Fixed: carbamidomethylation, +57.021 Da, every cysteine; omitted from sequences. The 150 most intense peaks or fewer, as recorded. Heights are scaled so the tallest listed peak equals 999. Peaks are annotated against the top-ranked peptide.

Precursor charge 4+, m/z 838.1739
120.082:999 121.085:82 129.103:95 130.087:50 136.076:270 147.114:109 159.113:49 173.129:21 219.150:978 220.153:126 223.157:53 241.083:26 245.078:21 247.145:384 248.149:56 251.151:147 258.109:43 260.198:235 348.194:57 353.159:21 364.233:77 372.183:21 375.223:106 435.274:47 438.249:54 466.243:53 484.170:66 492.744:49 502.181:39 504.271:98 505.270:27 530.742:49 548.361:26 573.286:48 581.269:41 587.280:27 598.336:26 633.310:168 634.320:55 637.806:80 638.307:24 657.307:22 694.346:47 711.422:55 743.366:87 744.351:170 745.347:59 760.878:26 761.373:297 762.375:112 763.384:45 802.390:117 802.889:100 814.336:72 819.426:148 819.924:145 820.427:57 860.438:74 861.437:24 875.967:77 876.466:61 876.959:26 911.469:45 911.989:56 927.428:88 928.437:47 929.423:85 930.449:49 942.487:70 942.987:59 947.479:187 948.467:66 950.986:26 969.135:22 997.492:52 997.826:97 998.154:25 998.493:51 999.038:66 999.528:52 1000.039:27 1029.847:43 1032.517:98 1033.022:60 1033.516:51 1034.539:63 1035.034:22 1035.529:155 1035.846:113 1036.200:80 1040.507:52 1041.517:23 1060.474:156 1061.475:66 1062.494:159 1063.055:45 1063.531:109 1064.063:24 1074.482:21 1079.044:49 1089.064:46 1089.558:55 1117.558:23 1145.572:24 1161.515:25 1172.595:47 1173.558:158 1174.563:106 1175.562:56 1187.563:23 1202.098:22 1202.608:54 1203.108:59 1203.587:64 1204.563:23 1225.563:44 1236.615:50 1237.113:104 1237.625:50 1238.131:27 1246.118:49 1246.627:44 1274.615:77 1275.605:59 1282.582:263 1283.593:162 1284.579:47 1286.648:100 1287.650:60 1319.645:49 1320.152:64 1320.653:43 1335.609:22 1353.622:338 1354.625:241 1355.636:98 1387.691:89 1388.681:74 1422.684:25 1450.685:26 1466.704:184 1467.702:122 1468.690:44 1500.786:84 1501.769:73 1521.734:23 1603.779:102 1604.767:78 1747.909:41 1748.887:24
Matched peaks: 147.11 y1; 260.20 y2; 375.22 y3; 504.27 y4; 633.31 y5; 761.37 y6; 860.44 y7; 947.48 y8; 1062.49 y9; 1225.56 y10; 1282.58 y11; 1353.62 y12; 1466.70 y13; 1603.78 y14; 802.39 y14++; 950.99 y17++; 1032.52 y18++; 1089.06 y19++; 1319.65 y23++; 997.49 y27+++; 247.15 b2; 929.42 b9; 1060.47 b10; 530.74 b10++; 1173.56 b11; 587.28 b11++; 1286.65 b12; 760.88 b14++; 942.49 b17++; 999.04 b18++; 1034.54 b19++; 1063.06 b20++; 1202.10 b22++; 129.10 y1-H2O; 130.09 y1-NH3; 743.37 y6-H2O; 744.35 y6-NH3; 372.18 y6-H2O++; 930.45 y8-NH3; 1335.61 y12-H2O; 1202.61 y21-NH3++; 1236.62 b23-H2O++; 219.15 a2; 223.16 int(LH-CO); 245.08 int(ED); 251.15 int(LH); 258.11 int(QE); 348.19 int(LYA); 353.16 int(SAGH); 364.23 int(LLH); 435.27 int(ALLH); 502.18 int(QEED); 120.08 imm. F; 136.08 imm. Y; 121.09 imm. F isotope; 220.15 a2 isotope; 248.15 b2 isotope; 505.27 y4 isotope; 762.38 y6 isotope; 763.38 y6 2nd isotope; 802.89 y14++ isotope; 861.44 y7 isotope; 942.99 b17++ isotope; 997.83 y27+++ isotope; 998.15 y27+++ 2nd isotope; 998.49 y27+++ 3rd isotope; 1033.02 y18++ isotope; 1033.52 y18++ 2nd isotope; 1035.03 b19++ isotope; 1061.48 b10 isotope; 1089.56 y19++ isotope; 1174.56 b11 isotope; 1175.56 b11 2nd isotope; 1203.11 y21-NH3++ isotope; 1237.11 b23-H2O++ isotope; 1237.63 b23-H2O++ 2nd isotope; 1238.13 b23-H2O++ 3rd isotope; 1283.59 y11 isotope; 1287.65 b12 isotope; 1320.15 y23++ isotope; 1320.65 y23++ 2nd isotope; 1354.63 y12 isotope; 1355.64 y12 2nd isotope; 1467.70 y13 isotope
Leading candidate: FVLSAGHGCMLLYALLHLAGYDSVQEEDLK
Match probability: 99%
Modified residues: only the fixed ones
Chemical formula: C151H233N37O45S2
Mass error: +4.2 ppm
Matched intensity: 73%
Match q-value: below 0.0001
Observed mass: 3348.666 Da

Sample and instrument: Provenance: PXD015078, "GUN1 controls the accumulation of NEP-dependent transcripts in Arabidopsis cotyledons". The sample is from Arabidopsis thaliana. The sample: strain: Col-0; genotype: wild type; material: seedlings (cotyledons); treatment: none (no lincomycin); time: 6 days after sowing; extract: soluble protein fraction. Enzyme used for proteolysis: trypsin. The instrument in this experiment was Q Exactive.